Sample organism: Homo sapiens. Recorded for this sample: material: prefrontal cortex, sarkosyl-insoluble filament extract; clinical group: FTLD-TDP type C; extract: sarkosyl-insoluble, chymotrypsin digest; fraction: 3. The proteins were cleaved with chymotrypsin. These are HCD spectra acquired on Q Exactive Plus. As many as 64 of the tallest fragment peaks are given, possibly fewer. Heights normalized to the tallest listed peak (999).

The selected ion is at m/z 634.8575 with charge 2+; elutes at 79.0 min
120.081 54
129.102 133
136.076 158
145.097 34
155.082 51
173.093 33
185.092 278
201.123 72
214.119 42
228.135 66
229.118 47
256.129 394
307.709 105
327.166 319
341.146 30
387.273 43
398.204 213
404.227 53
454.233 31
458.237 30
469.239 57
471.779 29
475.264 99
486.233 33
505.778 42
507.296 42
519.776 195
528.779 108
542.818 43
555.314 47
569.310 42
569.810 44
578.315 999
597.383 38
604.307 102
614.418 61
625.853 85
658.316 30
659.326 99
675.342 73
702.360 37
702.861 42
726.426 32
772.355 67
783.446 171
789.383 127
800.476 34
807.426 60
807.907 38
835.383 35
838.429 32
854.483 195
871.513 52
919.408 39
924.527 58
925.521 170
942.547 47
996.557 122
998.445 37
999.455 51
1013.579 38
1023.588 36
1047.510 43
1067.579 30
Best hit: [+42.0106]-AAAAAAGEARRVL (99%)
Formula: C53H93N19O17 | Explained intensity: 46% | Bonds covered: 8 of 12 | Source protein: Dihydropteridine reductase (QDPR, P09417) | Organism: Homo sapiens | Precursor neutral mass: 1267.700 Da | Residues whose order the peaks leave open: A1-A2, G7-R10
Identified fragments:
120.081 54 none
129.102 133 none
136.076 158 none
145.097 34 none
155.082 51 none
173.093 33 none
185.092 278 b2
201.123 72 none
214.119 42 int. AAA
228.135 66 a3
229.118 47 none
256.129 394 b3
307.709 105 none
327.166 319 b4
341.146 30 none
387.273 43 y3
398.204 213 b5
404.227 53 none
454.233 31 none
458.237 30 none
469.239 57 b6
471.779 29 y9++
475.264 99 none
486.233 33 none
505.778 42 none
507.296 42 y10++
519.776 195 b11++
528.779 108 none
542.818 43 y11++
555.314 47 none
569.310 42 b12++
569.810 44 b12++ isotope
578.315 999 none
597.383 38 y5-NH3
604.307 102 none
614.418 61 none
625.853 85 prec-H2O++
658.316 30 none
659.326 99 none
675.342 73 none
702.360 37 none
702.861 42 none
726.426 32 y6-NH3
772.355 67 none
783.446 171 y7-NH3
789.383 127 none
800.476 34 y7
807.426 60 none
807.907 38 none
835.383 35 none
838.429 32 none
854.483 195 y8-NH3
871.513 52 y8
919.408 39 none
924.527 58 none
925.521 170 y9-NH3
942.547 47 y9
996.557 122 y10-NH3
998.445 37 none
999.455 51 none
1013.579 38 y10
1023.588 36 none
1047.510 43 none
1067.579 30 none